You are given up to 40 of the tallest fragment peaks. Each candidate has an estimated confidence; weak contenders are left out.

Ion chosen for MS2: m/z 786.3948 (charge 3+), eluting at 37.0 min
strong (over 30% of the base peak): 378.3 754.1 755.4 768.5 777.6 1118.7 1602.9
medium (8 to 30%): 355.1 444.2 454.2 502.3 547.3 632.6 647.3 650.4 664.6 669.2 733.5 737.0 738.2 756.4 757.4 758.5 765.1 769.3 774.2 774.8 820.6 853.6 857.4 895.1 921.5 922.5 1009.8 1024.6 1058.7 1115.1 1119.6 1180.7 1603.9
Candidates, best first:
* KLVVEAVTASGEMDGDPRPTER	60%
Peak assignments: [(378.3, "y6^2"), (454.2, "y12^3"), (502.3, "y4"), (755.4, "y6"), (756.4, "y6 13C"), (853.6, "y7-17"), (895.1, "y17^2"), (1024.6, "y9-18"), (1058.7, "y20^2"), (1115.1, "y21^2"), (1602.9, "b16"), (1603.9, "b16 13C")]

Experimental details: The sample was sourced from Cutibacterium granulosum DSM 20700. Proteolytic enzyme: trypsin. Note that the data were acquired on Orbitrap Fusion Lumos with CID fragmentation. MS2 resolution: low (0.5 m/z tolerance).